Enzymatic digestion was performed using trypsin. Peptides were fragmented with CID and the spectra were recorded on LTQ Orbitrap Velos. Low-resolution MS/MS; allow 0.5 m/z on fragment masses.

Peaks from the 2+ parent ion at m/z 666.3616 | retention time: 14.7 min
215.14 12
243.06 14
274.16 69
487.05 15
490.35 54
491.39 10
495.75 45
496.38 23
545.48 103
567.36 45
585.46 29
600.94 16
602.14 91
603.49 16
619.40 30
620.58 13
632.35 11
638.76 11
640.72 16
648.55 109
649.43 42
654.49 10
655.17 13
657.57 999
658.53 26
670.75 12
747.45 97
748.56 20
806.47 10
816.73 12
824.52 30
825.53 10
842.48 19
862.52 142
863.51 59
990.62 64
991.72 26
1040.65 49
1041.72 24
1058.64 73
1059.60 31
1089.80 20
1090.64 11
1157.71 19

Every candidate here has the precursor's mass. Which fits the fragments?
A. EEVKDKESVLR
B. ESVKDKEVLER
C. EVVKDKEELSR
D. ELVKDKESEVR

It's D: ELVKDKESEVR. Looking at matched b and y ions, we get 4 for A, 3 for B, 2 for C and 15 for D.

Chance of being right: 99%
Assigned peaks:
274.16,y2+
490.35,y4+
491.39,y4+ 13C
495.75,y8++
545.48,y9++
567.36,b5-H2O+
585.46,b5+
602.14,y10++
619.40,y5+
620.58,y5+ 13C
657.57,precursor-H2O++
747.45,y6+
748.56,y6+ 13C
824.52,b7-H2O+
862.52,y7+
863.51,y7+ 13C
990.62,y8+
991.72,y8+ 13C
1040.65,b9-H2O+
1058.64,b9+
1059.60,b9+ 13C
1089.80,y9+
1090.64,y9+ 13C
1157.71,b10+